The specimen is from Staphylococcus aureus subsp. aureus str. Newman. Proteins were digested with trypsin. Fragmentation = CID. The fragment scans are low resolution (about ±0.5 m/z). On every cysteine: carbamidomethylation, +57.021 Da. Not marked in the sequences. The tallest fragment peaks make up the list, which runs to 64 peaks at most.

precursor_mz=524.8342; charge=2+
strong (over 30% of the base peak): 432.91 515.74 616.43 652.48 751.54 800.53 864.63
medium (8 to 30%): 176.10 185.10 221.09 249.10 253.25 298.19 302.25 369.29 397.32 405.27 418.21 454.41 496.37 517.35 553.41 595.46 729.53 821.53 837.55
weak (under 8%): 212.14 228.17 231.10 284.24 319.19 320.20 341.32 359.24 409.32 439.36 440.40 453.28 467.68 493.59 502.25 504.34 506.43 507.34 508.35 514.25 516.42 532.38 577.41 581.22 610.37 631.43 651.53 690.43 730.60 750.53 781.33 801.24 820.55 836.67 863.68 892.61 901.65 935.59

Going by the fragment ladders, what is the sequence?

The precursor at m/z 524.8342 with charge 2+ has a neutral mass of 1047.654 Da.

Here is the y series, read from the C-terminus and starting from water plus a proton (19.018):
y ion 212.14: +193.12 = a gap that this step does not resolve
y ion 439.36: +227.22 = a gap, perhaps A + R, or K/Q + V, or L/I + N
y ion 496.37: +57.01 = G
y ion 595.46: +99.09 = V
y ion 652.48: +57.02 = G
y ion 751.54: +99.06 = V
y ion 864.63: +113.09 = L/I
y ion 935.59: +70.96 = A
From the final y ion to the full peptide (MH+): 113.07 = L/I

b-ion ladder, read starting at the N-terminus, from a single proton (1.007):
b2 185.10: +184.09 = a gap, perhaps A + L/I, or P + S
b3 298.19: +113.09 = L/I
b4 397.32: +99.13 = V
b5 454.41: +57.09 = G
b6 553.41: +99.00 = V
b7 610.37: +56.96 = G
b9 837.55: +227.18 = a gap, perhaps A + R, or K/Q + V, or L/I + N
From the last b ion to the whole peptide (MH+, less water): 193.10 = a gap that this step does not resolve

These singly charged ions give only part of the sequence: LALVGVG[gap 227.18][gap 193.12]. I and L are not distinguished.

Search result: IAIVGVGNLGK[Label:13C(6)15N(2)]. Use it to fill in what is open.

NL weighs 227.127, for the gap of 227.18.
GK[Label:13C(6)15N(2)] weighs 193.131, for the gap of 193.12.
The peptide's calculated mass is 1047.653 Da.

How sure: 99%
Peak annotations: b2+ (185.10), y2+ (212.14), b3+ (298.19), a4+ (369.29), b4+ (397.32), y9++ (432.91), y4+ (439.36), b5+ (454.41), y5+ (496.37), precursor-H2O++ (515.74), b6+ (553.41), y6-H2O+ (577.41), y6+ (595.46), b7+ (610.37), y7+ (652.48), y8+ (751.54), b9-NH3+ (820.55), b9+ (837.55), y9+ (864.63), y10+ (935.59)